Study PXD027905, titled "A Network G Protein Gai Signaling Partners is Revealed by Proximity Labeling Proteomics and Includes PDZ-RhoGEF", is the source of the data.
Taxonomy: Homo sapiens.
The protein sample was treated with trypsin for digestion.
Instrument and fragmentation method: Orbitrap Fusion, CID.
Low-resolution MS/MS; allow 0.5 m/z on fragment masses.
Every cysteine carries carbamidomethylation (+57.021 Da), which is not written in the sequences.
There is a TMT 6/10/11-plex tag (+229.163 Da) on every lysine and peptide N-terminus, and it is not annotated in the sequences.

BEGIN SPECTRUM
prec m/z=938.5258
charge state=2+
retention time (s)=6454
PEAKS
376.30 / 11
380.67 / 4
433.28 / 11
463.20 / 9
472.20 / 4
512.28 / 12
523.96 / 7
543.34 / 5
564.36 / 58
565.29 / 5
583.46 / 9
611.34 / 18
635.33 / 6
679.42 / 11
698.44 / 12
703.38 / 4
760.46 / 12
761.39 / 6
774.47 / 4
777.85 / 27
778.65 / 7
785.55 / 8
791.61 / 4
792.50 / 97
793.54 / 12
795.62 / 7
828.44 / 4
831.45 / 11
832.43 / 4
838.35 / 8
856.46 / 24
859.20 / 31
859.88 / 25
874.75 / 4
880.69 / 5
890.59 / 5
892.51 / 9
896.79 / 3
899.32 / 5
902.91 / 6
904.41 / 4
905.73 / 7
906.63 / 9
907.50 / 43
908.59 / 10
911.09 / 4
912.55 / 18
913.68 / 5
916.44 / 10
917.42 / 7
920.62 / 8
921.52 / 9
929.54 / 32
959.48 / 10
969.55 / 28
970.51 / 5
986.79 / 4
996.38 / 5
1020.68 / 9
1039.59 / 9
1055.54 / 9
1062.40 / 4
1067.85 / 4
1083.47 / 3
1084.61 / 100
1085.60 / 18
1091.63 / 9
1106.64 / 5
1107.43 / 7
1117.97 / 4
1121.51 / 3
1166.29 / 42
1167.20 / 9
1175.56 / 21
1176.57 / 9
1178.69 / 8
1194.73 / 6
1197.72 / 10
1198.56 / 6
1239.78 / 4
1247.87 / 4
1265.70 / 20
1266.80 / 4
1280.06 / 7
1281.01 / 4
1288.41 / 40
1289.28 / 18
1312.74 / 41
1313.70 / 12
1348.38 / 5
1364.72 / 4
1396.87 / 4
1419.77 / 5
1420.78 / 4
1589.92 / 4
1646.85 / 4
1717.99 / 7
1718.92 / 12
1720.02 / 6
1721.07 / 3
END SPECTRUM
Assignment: GPQVSSALN[Deamidated]LDTSK
Certainty: 99%
Other possibilities: n/a
Modifications: deamidation on N9; Elemental formula: C75[13C]8H140N18[15N]2O28; Calculated mass: 1875.0355 Da; Precursor mass error: +0.8 ppm; Share of listed intensity explained: 54%; Bonds covered: 12 of 13; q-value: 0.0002; Source protein: Neuroblast differentiation-associated protein AHNAK (AHNAK, Q09666); Measured neutral mass: 1875.037 Da
Labelled peaks: y_1 376.30 | y_2 463.20 | b_3 512.28 | y_3 564.36 | y_3 13C 565.29 | a_4 583.46 | b_4 611.34 | y_4 679.42 | b_5 698.44 | y_5-18 774.47 | b_6 785.55 | y_5 792.50 | y_5 13C 793.54 | y_13^2 795.62 | a_7 828.44 | b_7 856.46 | y_6 907.50 | y_6 13C 908.59 | precursor-18^2 929.54 | b_8 969.55 | b_8 13C 970.51 | y_7 1020.68 | b_9 1084.61 | b_9 13C 1085.60 | y_8 1091.63 | y_9 1178.69 | b_10 1197.72 | b_10 13C 1198.56 | y_10 1265.70 | y_10 13C 1266.80 | b_11 1312.74 | b_11 13C 1313.70 | y_11 1364.72 | b_12-17 1396.87 | y_13 1589.92